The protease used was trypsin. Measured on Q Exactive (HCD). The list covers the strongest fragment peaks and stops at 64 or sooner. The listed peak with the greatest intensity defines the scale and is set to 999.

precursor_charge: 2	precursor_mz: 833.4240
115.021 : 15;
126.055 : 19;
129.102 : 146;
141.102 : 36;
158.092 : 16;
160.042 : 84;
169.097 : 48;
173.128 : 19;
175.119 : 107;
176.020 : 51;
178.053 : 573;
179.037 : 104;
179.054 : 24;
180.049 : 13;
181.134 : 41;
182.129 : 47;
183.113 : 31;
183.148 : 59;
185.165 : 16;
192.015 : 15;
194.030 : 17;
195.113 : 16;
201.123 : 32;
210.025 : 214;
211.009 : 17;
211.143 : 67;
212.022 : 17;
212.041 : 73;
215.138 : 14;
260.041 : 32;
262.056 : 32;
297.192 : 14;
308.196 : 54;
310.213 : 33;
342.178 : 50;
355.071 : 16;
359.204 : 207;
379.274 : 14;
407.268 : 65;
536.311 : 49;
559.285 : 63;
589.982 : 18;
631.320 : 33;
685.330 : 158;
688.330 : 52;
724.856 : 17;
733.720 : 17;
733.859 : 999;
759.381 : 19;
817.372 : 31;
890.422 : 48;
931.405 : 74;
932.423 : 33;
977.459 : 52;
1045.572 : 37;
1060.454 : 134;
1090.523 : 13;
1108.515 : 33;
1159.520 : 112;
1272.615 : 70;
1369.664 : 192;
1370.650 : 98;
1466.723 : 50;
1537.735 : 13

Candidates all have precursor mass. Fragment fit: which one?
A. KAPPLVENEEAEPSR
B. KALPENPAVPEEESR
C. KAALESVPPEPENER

Result: A, KAPPLVENEEAEPSR.

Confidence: high, 99%
Fragment annotation: 175.12 y1, 359.20 y3, 559.29 y5, 688.33 y6, 817.37 y7, 931.41 y8, 1060.45 y9, 1159.52 y10, 1272.62 y11, 1369.66 y12, 685.33 y12^2, 1466.72 y13, 733.86 y13^2, 1537.74 y14, 297.19 b3, 158.09 y1-17, 342.18 y3-17, 724.86 y13-18^2, 182.13 b2-18, 183.11 b2-17, 1090.52 b10-17, 141.10 int. AP-28, 169.10 int. AP, 183.15 int. PL-28, 195.11 int. PP, 211.14 int. PL, 308.20 int. PPL, 310.21 int. PLV, 407.27 int. PPLV, 536.31 int. PPLVE